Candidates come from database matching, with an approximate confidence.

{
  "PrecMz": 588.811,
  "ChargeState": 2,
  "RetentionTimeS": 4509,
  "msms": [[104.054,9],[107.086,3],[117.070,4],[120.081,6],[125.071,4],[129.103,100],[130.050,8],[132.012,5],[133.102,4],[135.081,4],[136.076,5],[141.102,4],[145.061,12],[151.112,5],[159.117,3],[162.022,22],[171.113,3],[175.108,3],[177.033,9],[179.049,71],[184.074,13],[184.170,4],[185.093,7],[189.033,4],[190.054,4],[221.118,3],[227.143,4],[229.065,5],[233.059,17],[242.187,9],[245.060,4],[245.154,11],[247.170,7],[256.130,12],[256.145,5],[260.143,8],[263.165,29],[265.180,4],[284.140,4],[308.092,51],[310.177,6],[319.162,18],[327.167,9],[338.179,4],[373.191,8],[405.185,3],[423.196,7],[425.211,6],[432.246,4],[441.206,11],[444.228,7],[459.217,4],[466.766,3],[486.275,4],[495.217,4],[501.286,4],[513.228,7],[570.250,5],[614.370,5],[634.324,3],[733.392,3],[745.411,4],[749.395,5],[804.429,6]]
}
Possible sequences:
* [Acetyl]-AMKAVCVLKGD | 0.90
Modifications: acetylation on the N-terminus; Calculated mass: 1175.6043 Da; Backbone bonds with an ion: 6 of 10; From protein: Superoxide dismutase [Cu-Zn] (Sod1, P08228); Species: Mus musculus; Precursor neutral mass: 1175.607 Da
Labelled peaks:
- imm(M), 104.054
- y3, 319.162
- b3, 373.191
- y4, 432.246
- b4, 444.228
- y9++, 466.766
- y6, 634.324
- y7, 733.392
- y8, 804.429

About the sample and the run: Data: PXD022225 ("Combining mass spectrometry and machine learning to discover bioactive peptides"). The biological source of the sample is Mus musculus. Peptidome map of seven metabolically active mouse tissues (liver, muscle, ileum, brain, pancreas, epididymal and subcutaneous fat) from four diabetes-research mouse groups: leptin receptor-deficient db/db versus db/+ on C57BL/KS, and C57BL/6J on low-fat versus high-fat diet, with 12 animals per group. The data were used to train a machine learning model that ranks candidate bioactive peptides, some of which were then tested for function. Undigested sample; no protease applied. Peptide fragmentation: HCD.